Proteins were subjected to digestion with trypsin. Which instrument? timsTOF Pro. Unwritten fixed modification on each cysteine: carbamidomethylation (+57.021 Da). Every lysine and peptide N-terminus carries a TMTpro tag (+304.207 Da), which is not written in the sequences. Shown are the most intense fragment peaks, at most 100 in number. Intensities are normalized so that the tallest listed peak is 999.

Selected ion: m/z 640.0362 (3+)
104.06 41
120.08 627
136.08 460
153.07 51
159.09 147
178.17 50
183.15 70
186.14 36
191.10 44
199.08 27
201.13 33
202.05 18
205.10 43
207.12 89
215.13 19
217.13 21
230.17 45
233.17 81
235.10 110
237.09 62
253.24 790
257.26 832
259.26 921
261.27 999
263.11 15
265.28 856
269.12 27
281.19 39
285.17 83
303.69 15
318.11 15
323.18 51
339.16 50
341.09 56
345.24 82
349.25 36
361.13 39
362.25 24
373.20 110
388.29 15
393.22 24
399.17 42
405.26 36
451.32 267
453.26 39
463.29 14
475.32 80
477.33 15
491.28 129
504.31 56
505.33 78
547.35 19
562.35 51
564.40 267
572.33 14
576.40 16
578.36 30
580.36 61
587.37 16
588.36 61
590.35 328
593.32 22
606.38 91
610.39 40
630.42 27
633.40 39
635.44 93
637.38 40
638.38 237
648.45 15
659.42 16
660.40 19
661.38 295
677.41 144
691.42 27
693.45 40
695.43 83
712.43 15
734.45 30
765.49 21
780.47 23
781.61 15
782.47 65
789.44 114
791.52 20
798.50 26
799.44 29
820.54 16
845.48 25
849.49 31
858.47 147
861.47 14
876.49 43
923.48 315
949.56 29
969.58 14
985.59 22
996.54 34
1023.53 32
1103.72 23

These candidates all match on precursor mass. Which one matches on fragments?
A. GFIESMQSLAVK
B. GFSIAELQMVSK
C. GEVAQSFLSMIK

C
The b and y ions that match come to 1 for A, 2 for B and 10 for C.

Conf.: confident
Interpreted peaks:
ion	m/z
immonium M	104.06
immonium F	120.08
y1	451.32
a2	463.29
b2	491.28
a3	562.35
y2	564.40
b3-H2O	572.33
b3	590.35
b4	661.38
y3	695.43
y4	782.47
b5	789.44
b6-H2O	858.47
b6	876.49
b7	1023.53
Likely interfering peptide: TVTAMDVVYALK (3+), giving b2 505.33, b3 606.38, y3 635.44, b4 677.41, y4 798.50, b6 923.48